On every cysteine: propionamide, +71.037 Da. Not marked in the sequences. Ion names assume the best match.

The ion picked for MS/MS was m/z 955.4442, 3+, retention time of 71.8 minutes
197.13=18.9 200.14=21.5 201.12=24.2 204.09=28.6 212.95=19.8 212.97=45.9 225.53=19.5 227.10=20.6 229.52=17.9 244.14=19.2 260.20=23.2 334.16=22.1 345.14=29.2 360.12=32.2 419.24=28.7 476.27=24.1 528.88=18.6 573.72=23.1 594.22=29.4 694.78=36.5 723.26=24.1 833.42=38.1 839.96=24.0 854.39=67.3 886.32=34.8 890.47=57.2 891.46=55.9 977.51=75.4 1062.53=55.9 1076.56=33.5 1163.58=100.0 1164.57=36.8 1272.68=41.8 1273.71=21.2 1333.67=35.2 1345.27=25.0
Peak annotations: 260.20 [y2 +IK], 476.27 [y4 +SE], 833.42 [y7 +EEV], 1062.53 [y9 +TQ], 1163.58 [y10 +T], 1333.67 [y12 +GL], 201.12 [b2 +SI], 360.12 [PDM[Oxidation] internal], 594.22 [PDM[Oxidation]YA internal], 723.26 [PDM[Oxidation]YAE internal]
Peptide: SIPDM[Oxidation]YAEYLM[Oxidation]ANGLTTQEEVSEIK
Reliability: 0.90
Mods: oxidation on M5 and oxidation on M11; Formula: C123H194N28O46S2; Calculated mass: 2863.3143 Da; Intensity explained: 31%; Cleavages seen: 7 of 24; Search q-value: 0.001; From protein: 2-oxoadipate dehydrogenase complex component E1 (DHTKD1, A0A3Q1M6S6); Protein's organism: Bos taurus; Residues whose order the peaks leave open: S1-I2, P3-N13, G14-L15, T17-Q18, E19-V21, S22-E23, I24-K25

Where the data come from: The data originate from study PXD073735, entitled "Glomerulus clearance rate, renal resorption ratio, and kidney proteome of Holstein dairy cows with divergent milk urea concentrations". Sample source (organism): Bos taurus. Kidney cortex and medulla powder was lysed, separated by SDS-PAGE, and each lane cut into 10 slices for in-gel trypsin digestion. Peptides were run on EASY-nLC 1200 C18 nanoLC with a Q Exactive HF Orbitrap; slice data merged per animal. Experimental condition: strain: German Holstein; material: kidney cortex and medulla; medium: total mixed ration, 15% crude protein. Protease used: trypsin. What were the spectra measured on? Q Exactive HF.